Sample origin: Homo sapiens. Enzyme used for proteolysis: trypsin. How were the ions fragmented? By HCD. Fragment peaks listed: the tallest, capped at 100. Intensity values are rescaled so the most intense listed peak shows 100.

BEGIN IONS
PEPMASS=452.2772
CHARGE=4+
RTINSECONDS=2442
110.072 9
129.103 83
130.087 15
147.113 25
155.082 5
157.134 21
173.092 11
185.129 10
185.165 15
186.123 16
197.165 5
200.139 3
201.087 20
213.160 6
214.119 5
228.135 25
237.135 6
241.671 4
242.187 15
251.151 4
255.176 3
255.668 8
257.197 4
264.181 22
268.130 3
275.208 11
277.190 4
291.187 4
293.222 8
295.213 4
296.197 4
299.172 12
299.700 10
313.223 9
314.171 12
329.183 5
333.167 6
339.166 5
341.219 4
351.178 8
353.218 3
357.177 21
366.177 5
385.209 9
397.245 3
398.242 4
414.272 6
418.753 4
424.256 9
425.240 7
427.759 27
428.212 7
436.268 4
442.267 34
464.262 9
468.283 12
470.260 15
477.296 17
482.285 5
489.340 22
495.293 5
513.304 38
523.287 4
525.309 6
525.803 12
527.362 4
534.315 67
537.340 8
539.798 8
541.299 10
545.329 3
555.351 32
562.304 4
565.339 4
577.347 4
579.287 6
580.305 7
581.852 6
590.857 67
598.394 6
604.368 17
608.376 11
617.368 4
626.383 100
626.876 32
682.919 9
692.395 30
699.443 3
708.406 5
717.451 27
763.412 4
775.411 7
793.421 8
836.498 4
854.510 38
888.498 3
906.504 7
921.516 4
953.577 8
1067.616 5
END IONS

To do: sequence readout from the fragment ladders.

Precursor: m/z 452.2772; charge: 4+; neutral mass: 1805.080 Da.

Start at 19.018 (water plus a proton) and follow the y series from the C-terminus:
y1 147.113: +128.095 = K
y2 275.208: +128.095 = K
y4 489.340: +214.132 = a gap, perhaps L/I + T
y5 604.368: +115.028 = D
y6 717.451: +113.083 = L/I
y7 854.510: +137.059 = H
y8 953.577: +99.067 = V
y9 1067.616: +114.039 = N
MH+ minus the last y ion: 738.47 = an unread stretch

b series, read from the N-terminus, starting from a proton (1.007):
b2 242.187: +241.180 = a gap, perhaps K + L/I
b3 313.223: +71.036 = A
b4 442.267: +129.044 = E
b5 555.351: +113.084 = L/I
b6 626.383: +71.032 = A

Joining the ladders at b 626.383 and y 1067.616: 113.10 = L/I

That gives <gap 241.180>AELALNVHLD<gap 214.132>KK; these steps do not settle the rest. Leu and Ile weigh the same, so both are written L.

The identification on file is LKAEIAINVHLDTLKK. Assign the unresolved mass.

241.180: LK, 241.179 by calculation
214.132: TL, 214.132 by calculation
Total: 1805.077 Da calculated, 1805.080 Da from the precursor.

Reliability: 99%
Peak annotations: [(626.383, "b6"), (129.103, "y1-H2O"), (534.315, "y9^2"), (590.857, "y10^2"), (854.510, "y7"), (442.267, "b4"), (555.351, "b5"), (717.451, "y6"), (427.759, "y7^2"), (147.113, "y1"), (228.135, "int IN"), (489.340, "y4"), (157.134, "int IA-CO"), (201.087, "int AE"), (604.368, "y5"), (477.296, "y8^2"), (186.123, "int NV-CO"), (130.087, "y1-NH3"), (242.187, "b2"), (468.283, "b9-NH3^2"), (525.803, "y9-NH3^2"), (299.172, "int AIN"), (314.171, "int AEI"), (173.092, "int AE-CO"), (275.208, "y2"), (608.376, "b6-H2O"), (185.129, "int IA"), (385.209, "int AEIA"), (682.919, "y12^2"), (313.223, "b3"), (424.256, "b4-H2O"), (464.262, "int INVH"), (110.072, "imm. H"), (953.577, "y8"), (351.178, "int NVH"), (537.340, "b5-H2O"), (425.240, "b4-NH3"), (237.135, "int VH"), (525.309, "y9-H2O^2"), (581.852, "y10-H2O^2"), (414.272, "a4"), (598.394, "a6"), (1067.616, "y9"), (329.183, "int KAE"), (366.177, "int HLD"), (214.119, "int NV"), (617.368, "y11-H2O^2"), (251.151, "int HL"), (296.197, "b3-NH3"), (257.197, "y2-H2O"), (295.213, "b3-H2O"), (398.242, "int AINV"), (545.329, "b10^2"), (200.139, "int KA"), (699.443, "y6-H2O")]